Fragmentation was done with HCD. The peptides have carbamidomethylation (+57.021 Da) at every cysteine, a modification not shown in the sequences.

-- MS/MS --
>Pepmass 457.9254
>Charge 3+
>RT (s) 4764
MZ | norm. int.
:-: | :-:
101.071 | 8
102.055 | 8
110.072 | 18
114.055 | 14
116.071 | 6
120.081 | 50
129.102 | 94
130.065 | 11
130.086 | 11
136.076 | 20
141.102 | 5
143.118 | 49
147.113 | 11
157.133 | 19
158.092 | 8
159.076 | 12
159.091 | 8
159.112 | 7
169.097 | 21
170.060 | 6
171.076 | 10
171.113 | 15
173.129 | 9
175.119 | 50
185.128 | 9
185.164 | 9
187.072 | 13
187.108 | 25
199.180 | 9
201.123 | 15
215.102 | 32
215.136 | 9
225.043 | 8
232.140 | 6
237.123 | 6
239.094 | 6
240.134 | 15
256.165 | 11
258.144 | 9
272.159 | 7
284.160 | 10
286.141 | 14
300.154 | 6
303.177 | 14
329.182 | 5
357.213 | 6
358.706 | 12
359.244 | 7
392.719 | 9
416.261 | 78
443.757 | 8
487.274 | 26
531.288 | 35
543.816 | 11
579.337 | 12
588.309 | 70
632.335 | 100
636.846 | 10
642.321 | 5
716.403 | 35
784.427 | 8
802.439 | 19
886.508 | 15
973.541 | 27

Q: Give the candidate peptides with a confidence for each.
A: VDALSGLKGDLAGR
Assignment confidence: 99%
Alternatives: none close

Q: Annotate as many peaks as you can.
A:
175.119: y_1
232.140: y_2
303.177: y_3
416.261: y_4
531.288: y_5
588.309: y_6
716.403: y_7
358.706: y_7^2
886.508: y_9
443.757: y_9^2
973.541: y_10
487.274: y_10^2
543.816: y_11^2
579.337: y_12^2
636.846: y_13^2
215.102: b_2
286.141: b_3
158.092: y_1-NH3
187.108: a_2
258.144: a_3
143.118: int GL-CO
157.133: int AL-CO
159.076: int DA-CO
171.113: int GL
173.129: int LS-CO
185.128: int AL
187.072: int DA
201.123: int LS
272.159: int ALS
300.154: int DAL
329.182: int ALSG

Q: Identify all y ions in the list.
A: y1, y2, y3, y4, y5, y6, y7, y9, y10, y11, y12 and y13.